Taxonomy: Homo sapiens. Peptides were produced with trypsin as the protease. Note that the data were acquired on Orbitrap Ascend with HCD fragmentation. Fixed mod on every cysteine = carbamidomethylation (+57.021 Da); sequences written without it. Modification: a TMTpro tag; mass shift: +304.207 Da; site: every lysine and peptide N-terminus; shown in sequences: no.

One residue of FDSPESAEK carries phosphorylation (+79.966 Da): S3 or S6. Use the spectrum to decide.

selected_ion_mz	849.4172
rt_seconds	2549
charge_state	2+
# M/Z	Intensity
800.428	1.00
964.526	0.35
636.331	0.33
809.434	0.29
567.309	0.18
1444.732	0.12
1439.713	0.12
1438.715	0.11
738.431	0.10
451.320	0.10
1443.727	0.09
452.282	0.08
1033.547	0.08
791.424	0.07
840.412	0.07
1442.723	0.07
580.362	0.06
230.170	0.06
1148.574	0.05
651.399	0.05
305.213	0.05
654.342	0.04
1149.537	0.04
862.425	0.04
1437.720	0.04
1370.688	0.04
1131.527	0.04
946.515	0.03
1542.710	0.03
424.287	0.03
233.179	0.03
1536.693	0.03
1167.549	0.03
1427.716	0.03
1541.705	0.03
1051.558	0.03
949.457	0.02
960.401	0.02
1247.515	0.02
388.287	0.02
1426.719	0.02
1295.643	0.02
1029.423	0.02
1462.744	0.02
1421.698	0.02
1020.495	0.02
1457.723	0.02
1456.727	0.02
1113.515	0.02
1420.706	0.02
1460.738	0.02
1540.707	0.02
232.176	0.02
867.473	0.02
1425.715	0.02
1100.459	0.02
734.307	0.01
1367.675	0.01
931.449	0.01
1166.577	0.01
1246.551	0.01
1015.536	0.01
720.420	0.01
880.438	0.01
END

Site assignment: S3 (FDS(ph)PESAEK). Ion evidence (y4 at 738.431, b5 at 960.401 and y6 at 964.526) fits S3, not S6.

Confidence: 99%
Marked peaks: whole tag 305.213; a1 424.287; y1 451.320; b1 452.282; b2 567.309; y2 580.362; b3-98 636.331; y3 651.399; y4-18 720.420; b3 734.307; y4 738.431; p-98(2+) 800.428; p-18(2+) 840.412; b5-98 862.425; y5 867.473; y6-18 946.515; b6-98 949.457; b5 960.401; y6 964.526; b7-98 1020.495; b6-18 1029.423; y7-98 1033.547; b7-18 1100.459; y7-18 1113.515; y7 1131.527; y8-98 1148.574; b8-98 1149.537; y8 1246.551; b8 1247.515